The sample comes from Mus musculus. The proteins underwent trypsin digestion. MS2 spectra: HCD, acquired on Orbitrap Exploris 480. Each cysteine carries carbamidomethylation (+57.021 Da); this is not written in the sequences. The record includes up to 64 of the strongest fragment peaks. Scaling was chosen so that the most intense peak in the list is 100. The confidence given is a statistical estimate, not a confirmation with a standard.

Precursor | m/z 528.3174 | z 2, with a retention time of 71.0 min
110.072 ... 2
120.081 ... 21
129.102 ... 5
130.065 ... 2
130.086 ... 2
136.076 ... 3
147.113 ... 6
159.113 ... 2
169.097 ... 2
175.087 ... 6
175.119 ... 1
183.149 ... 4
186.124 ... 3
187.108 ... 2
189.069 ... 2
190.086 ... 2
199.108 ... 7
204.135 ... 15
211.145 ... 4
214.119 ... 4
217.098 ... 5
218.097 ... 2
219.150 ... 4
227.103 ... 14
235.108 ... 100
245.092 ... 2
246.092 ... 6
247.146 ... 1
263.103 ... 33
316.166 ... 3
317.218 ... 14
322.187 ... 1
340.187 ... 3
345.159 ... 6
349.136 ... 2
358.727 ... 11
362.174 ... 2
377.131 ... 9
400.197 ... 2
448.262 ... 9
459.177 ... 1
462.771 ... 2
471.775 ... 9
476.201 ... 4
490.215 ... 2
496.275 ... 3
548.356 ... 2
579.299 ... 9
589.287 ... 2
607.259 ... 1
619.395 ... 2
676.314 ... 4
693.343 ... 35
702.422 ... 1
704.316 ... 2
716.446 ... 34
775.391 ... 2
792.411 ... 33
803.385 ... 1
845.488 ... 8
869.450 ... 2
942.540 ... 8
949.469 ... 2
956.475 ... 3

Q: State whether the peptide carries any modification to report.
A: No, none to report.

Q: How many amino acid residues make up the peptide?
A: A total of 9 residues.

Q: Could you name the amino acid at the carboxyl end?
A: R = arginine.

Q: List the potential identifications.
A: IPEPALIFR, very high, 99%

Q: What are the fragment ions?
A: 175.119 = y1 +R | 322.187 = y2 +F | 548.356 = y4 +LI | 619.395 = y5 +A | 716.446 = y6 +P | 358.727 = y6^2 | 845.488 = y7 +E | 942.540 = y8 +P | 471.775 = y8^2 | 211.145 = b2 +IP | 340.187 = b3 +E | 462.771 = y8-H2O^2 | 183.149 = a2 | 120.081 = imm. F
Looks chimeric with: DFVNMMLGK (2+, m/z 527.76): 147.113 = y1 | 204.135 = y2 | 263.103 = b2 | 317.218 = y3 | 362.174 = b3 | 448.262 = y4 | 579.299 = y5 | 607.259 = b5 | 693.343 = y6 | 792.411 = y7